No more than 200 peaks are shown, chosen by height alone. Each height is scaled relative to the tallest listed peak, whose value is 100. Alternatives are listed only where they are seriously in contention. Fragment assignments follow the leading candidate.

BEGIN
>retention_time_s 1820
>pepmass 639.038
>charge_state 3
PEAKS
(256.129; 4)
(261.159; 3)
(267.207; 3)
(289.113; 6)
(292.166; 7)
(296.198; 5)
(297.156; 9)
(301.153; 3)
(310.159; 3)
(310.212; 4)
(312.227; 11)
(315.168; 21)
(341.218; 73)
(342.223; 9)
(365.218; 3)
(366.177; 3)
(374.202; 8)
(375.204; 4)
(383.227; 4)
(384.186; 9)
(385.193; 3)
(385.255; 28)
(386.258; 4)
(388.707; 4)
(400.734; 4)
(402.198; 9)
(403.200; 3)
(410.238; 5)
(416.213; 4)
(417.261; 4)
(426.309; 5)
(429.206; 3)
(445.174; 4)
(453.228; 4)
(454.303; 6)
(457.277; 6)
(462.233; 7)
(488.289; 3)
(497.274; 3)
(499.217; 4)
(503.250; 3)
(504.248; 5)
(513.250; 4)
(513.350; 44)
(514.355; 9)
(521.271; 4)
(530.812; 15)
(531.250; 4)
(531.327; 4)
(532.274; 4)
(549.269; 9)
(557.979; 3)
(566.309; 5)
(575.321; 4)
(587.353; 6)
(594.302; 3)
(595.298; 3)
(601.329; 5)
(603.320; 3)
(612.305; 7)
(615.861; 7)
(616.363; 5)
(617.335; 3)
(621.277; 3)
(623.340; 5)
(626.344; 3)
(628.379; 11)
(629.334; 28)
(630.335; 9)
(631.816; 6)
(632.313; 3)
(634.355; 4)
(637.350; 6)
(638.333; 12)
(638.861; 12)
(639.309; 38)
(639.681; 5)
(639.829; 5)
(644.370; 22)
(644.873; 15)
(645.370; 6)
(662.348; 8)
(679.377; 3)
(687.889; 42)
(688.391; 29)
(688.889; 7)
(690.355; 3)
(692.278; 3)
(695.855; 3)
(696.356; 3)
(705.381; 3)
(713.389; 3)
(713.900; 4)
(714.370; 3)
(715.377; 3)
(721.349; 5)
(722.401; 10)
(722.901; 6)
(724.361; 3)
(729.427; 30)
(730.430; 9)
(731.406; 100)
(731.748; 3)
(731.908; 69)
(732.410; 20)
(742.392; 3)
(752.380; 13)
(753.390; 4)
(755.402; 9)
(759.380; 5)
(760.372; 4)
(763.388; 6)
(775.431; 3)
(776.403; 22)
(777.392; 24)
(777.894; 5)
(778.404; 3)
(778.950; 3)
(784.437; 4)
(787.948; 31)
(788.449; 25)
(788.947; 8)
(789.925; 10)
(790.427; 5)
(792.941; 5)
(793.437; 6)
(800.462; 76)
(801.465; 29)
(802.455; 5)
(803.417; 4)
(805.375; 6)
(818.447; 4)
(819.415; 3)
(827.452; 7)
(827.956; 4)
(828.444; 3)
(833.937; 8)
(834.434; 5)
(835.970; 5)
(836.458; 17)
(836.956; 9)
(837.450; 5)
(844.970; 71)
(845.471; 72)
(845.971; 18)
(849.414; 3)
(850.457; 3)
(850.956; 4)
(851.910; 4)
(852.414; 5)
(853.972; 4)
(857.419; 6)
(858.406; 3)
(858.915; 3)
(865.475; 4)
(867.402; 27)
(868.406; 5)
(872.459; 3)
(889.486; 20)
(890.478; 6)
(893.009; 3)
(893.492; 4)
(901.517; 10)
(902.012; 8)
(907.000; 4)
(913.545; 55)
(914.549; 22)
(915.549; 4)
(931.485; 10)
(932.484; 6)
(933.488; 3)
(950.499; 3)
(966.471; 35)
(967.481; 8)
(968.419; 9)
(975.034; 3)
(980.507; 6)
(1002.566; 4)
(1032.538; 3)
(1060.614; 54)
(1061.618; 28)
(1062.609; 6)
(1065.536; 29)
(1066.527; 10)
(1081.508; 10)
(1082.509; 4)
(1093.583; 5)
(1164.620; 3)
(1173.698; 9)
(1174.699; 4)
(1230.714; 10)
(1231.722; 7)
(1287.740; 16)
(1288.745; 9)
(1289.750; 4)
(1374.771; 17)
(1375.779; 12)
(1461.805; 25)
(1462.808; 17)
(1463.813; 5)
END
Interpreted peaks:
- int. LF, 261.159
- int. SSGG, 289.113
- int. NLS-18, 297.156
- int. NLS, 315.168
- b3, 341.218
- b3 isotope, 342.223
- y6(2+), 365.218
- int. GGLF, 375.204
- y3, 385.255
- y3 isotope, 386.258
- y7(2+), 400.734
- int. NLSS, 402.198
- int. NLSS isotope, 403.200
- a4, 426.309
- b4, 454.303
- y8(2+), 457.277
- y4, 513.350
- y4 isotope, 514.355
- y9(2+), 530.812
- y10(2+), 587.353
- y11(2+), 615.861
- y11(2+) isotope, 616.363
- y5, 628.379
- y12(2+), 644.370
- y12(2+) isotope, 644.873
- y12(2+) 2nd isotope, 645.370
- y13-17(2+), 679.377
- y13(2+), 687.889
- y13(2+) isotope, 688.391
- y13(2+) 2nd isotope, 688.889
- y14-18(2+), 722.401
- y14-18(2+) isotope, 722.901
- y6, 729.427
- y6 isotope, 730.430
- y14(2+), 731.406
- y14(2+) isotope, 731.908
- y14(2+) 2nd isotope, 732.410
- y15-18(2+), 778.950
- y15(2+), 787.948
- y15(2+) isotope, 788.449
- y15(2+) 2nd isotope, 788.947
- y7, 800.462
- y7 isotope, 801.465
- y16-18(2+), 835.970
- y16-17(2+), 836.458
- y16-17(2+) isotope, 836.956
- y16(2+), 844.970
- y16(2+) isotope, 845.471
- y16(2+) 2nd isotope, 845.971
- y17(2+), 901.517
- y17(2+) isotope, 902.012
- y8, 913.545
- y8 isotope, 914.549
- y8 2nd isotope, 915.549
- b10, 1002.566
- y9, 1060.614
- y9 isotope, 1061.618
- y10, 1173.698
- y10 isotope, 1174.699
- y11, 1230.714
- y11 isotope, 1231.722
- b13, 1287.740
- b13 isotope, 1288.745
- b13 2nd isotope, 1289.750
- y13, 1374.771
- y13 isotope, 1375.779
- y14, 1461.805
- y14 isotope, 1462.808
- y14 2nd isotope, 1463.813
Ranked matches: {"IINLSSGGLFIATDKPLR": 0.99}
Monoisotopic mass: 1914.0938 Da
Matched intensity: 63%
Bond coverage: 15 of 17
Neutral mass: 1914.092 Da
Residues the ladder does not order: P16-R18
Probably mixed in: AQTLLVNKLPIAFSPDGK (3+), giving b3 301.153, y4 416.213, y5 503.250, y7 721.349, y8 834.434, y9 931.485

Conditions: The sample is from Myxococcus xanthus. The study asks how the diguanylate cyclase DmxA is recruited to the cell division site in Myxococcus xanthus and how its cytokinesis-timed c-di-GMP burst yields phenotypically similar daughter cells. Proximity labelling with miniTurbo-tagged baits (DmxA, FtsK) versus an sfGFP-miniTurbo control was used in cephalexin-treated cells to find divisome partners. Sample details: material: cells; treatment: biotin 100 µM and cephalexin 35 µg/ml; time: 4 h; medium: 1% CTT liquid medium; extract: streptavidin enrichment of biotinylated proteins, on-bead tryptic digest. Proteins were cut into peptides with trypsin. The measurements used Orbitrap Exploris 480 as the mass spectrometer and HCD for fragmentation.